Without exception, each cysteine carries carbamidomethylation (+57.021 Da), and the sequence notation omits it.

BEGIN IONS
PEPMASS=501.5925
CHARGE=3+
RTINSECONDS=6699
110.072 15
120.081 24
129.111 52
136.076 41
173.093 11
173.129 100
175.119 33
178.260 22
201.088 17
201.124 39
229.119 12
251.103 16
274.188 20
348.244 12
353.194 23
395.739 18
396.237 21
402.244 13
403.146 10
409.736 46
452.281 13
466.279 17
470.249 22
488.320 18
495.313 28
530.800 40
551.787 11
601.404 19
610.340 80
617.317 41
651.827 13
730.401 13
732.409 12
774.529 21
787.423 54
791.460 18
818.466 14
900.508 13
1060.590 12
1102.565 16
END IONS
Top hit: SLAESDLGLFSAHR (0.99)
Mods: none
Mass error: +2.1 ppm
Bonds covered: 8 of 13
Protein match: Uncharacterized protein (RHE_PF00109, Q2JZI4)
Protein positions: 12-25
Organism: Rhizobium etli
Neutral mass: 1501.756 Da
Stretches of unproven order: S1-L2, A3-E4, S5-D6, S11-H13
Interpreted peaks:
m/z 173.129: a(2)
m/z 787.423: y(7)
m/z 617.317: y(5)
m/z 201.124: b(2)
m/z 175.119: y(1)
m/z 120.081: imm(F)
m/z 470.249: y(4)
m/z 1102.565: y(10)
m/z 110.072: imm(H)
m/z 730.401: y(6)
m/z 651.827: y(12)++
m/z 900.508: y(8)
m/z 551.787: y(10)++
m/z 403.146: AESD internal

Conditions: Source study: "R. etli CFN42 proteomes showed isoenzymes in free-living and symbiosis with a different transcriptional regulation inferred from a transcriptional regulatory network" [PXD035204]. Sample source (organism): Rhizobium etli CFN 42. The peptides result from digestion with trypsin. Instrument: LTQ, HCD.